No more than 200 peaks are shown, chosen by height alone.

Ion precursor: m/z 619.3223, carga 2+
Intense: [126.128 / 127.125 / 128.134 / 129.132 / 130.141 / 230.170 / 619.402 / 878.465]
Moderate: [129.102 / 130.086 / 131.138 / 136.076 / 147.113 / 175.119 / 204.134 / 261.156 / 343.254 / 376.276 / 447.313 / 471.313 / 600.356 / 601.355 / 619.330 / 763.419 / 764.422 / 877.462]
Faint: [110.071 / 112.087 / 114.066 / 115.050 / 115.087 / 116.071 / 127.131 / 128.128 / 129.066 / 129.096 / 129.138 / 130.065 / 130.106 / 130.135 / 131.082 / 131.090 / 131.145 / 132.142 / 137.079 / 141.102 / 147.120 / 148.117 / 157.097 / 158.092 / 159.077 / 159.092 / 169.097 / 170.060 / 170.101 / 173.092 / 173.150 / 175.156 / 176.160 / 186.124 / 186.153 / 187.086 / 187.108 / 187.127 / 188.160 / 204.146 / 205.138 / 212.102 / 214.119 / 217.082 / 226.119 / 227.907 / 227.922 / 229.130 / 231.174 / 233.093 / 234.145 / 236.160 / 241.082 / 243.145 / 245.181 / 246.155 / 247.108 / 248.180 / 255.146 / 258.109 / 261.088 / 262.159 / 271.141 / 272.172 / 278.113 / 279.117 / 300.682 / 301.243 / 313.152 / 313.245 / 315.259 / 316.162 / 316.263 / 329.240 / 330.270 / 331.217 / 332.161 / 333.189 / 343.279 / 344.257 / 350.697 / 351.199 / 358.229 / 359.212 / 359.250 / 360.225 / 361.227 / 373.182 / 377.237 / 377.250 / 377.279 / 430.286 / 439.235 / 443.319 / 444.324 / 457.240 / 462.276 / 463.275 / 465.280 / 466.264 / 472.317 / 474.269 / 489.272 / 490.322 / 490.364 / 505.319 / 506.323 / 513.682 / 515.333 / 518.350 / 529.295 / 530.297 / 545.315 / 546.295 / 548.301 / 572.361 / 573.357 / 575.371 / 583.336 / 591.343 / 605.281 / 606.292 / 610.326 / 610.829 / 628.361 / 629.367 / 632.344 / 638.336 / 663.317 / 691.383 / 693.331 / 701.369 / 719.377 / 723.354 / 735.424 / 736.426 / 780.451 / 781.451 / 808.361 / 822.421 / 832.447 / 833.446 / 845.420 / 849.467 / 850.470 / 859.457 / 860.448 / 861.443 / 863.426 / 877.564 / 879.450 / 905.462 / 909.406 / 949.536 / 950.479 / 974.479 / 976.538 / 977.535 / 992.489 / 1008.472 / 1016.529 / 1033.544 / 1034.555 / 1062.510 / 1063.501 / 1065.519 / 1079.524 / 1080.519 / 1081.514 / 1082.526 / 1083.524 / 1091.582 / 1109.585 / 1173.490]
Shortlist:
  [TMT6plex]-VTDSSWSAR 0.90
Theoretical neutral mass: 1236.6302 Da | Precursor error: -0.1 ppm | Share of listed intensity explained: 38% | Bond coverage: 8 of 8 | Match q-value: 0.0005 | Source protein: Galectin-3-binding protein (LGALS3BP, Q08380) | Termini: one end was not made by the enzyme | Residues whose order the peaks leave open: none
Annotated peaks: y1 (175.12), y2 (246.16), y3 (333.19), y6 (693.33), y7 (808.36), y8 (909.41), b1 (329.24), b2 (430.29), b3 (545.32), b4 (632.34), b5 (719.38), b6 (905.46), b7 (992.49), y1-NH3 (158.09), y2-NH3 (229.13), y3-NH3 (316.16), b5-H2O (701.37), b7-H2O (974.48), a1 (301.24), a5 (691.38), a6 (877.46), immonium R-NH3 (112.09), immonium W (159.09), intact tag (230.17), tag reporter (126.13), tag reporter (127.13), tag reporter (127.13), tag reporter (128.13), tag reporter (128.13), tag reporter (129.13), tag reporter (129.14), tag reporter (130.14), tag reporter (130.14), tag reporter (131.14), tag reporter (131.15), tag reporter isotope (132.14), intact tag isotope (231.17)

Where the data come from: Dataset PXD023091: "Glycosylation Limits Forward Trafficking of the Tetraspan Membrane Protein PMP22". Sample organism: Homo sapiens. Experimental condition: strain: HEK293; material: cell lysate; treatment: anti-myc co-immunoprecipitation (PMP22 bait); extract: anti-myc immunoprecipitate; method: TMT 6-plex, MudPIT LC-MS/MS. The peptides come from proteins digested with trypsin. The data were collected using HCD fragmentation.